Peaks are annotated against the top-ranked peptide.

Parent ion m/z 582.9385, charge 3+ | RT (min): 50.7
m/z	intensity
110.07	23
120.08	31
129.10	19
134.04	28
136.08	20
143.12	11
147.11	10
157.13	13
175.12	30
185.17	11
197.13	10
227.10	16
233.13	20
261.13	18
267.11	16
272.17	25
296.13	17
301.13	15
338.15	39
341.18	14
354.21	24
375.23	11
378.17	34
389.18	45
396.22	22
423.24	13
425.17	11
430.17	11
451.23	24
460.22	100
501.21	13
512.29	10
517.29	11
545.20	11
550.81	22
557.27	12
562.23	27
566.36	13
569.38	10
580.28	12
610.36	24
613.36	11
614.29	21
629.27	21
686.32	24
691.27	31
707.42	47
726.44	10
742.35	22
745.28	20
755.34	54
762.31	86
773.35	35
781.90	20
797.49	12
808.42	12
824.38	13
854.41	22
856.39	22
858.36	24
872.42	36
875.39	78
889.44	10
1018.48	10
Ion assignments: y1 +D = 134.04 | y3 +YQ = 425.17 | y4 +H = 562.23 | y5 +E = 691.27 | y6 +A = 762.31 | y7 +L = 875.39 | b2 +M(ox)L = 261.13 | b3 +Q = 389.18 | b4 +A = 460.22 | b5 +P = 557.27 | b6 +E = 686.32 | b7 +S = 773.35 | b8 +V = 872.42 | y4-NH3 = 545.20 | y6-NH3 = 745.28 | y7-NH3 = 858.36 | b2-CH4SO = 197.13 | b4-CH4SO = 396.22 | b7-H2O = 755.34 | b8-CH4SO = 808.42 | b8-H2O = 854.41 | a2 = 233.13 | internal PE = 227.10 | internal EH = 267.11 | internal HY = 301.13 | internal AEH = 338.15 | internal EHY = 430.17 | internal LAEH = 451.23 | internal AEHY = 501.21 | H immonium = 110.07 | Y immonium = 136.08
Call: M(ox)LQAPESVLAEHYQD (almost certain)
Mods: oxidation on M1; Backbone bonds with an ion: 12 of 14; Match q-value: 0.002; Protein: Nucleoside diphosphate kinase, mitochondrial (NME4, O00746); Protein positions: 73-87; Taxon: Homo sapiens; Measured neutral mass: 1745.794 Da; Specificity: one end was not made by the enzyme

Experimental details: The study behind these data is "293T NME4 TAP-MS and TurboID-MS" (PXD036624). Organism of origin: Homo sapiens. Recorded for this sample: strain: HEK293T; material: cells; treatment: bait: NME4. Enzymatic digestion was performed using trypsin. Mass spectrometer Q Exactive HF, fragmentation HCD.